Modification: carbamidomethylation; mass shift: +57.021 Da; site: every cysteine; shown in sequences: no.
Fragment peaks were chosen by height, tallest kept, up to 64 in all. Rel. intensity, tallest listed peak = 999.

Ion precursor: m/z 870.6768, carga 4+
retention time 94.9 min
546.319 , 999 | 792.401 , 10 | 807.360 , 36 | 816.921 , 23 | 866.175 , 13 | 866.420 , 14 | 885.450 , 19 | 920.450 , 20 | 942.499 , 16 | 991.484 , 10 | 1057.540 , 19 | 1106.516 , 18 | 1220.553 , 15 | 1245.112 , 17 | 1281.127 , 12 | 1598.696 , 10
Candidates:
- (-17.03)-QRFMFNIADGGFTELHSLWQNEERAATVTK (60%)
Precursor neutral mass: 3478.678 Da
Peak annotations: 807.36 is b_6, 816.92 is y_14 2+, 866.18 is prec-H2O 4+, 866.42 is prec-NH3 4+, 885.45 is y_15 2+, 920.45 is b_7, 991.48 is b_8, 1106.52 is b_9, 1220.55 is b_11, 1245.11 is y_22 2+

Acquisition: Taxon: Homo sapiens. Digestion enzyme: trypsin. Fragmentation | HCD.